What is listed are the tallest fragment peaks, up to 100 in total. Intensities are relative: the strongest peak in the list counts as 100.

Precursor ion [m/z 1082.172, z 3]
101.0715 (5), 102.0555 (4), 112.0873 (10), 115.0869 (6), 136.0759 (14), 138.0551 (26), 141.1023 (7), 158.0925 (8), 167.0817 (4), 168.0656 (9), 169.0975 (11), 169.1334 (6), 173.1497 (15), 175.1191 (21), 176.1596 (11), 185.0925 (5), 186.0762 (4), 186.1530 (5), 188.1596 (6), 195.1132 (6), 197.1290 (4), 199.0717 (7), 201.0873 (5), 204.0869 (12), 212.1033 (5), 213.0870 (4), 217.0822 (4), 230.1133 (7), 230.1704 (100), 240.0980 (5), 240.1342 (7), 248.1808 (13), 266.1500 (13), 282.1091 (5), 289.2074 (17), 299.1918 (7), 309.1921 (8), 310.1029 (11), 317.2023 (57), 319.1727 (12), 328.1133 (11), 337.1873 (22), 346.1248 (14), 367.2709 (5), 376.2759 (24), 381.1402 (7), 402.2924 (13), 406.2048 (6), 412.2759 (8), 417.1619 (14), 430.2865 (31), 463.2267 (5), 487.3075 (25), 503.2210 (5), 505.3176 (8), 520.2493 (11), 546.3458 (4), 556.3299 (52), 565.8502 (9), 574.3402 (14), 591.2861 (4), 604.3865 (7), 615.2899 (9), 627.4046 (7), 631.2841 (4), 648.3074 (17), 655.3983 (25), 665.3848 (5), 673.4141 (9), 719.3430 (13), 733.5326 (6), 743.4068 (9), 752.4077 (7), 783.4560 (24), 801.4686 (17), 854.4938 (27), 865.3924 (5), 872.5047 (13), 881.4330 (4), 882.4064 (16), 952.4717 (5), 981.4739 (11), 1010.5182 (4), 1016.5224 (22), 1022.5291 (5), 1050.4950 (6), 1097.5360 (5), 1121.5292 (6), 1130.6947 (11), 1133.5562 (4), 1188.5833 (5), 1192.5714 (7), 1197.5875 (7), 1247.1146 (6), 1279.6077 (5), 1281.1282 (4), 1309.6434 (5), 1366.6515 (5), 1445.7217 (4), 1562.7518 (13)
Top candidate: none found
Measured neutral mass: 3243.494 Da

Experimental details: Species sampled: Homo sapiens. Conditions of this sample: strain: MCF-7; material: cells; mixed conditions: estrogen; estrogen plus rapamycin. The peptides were measured on Q Exactive.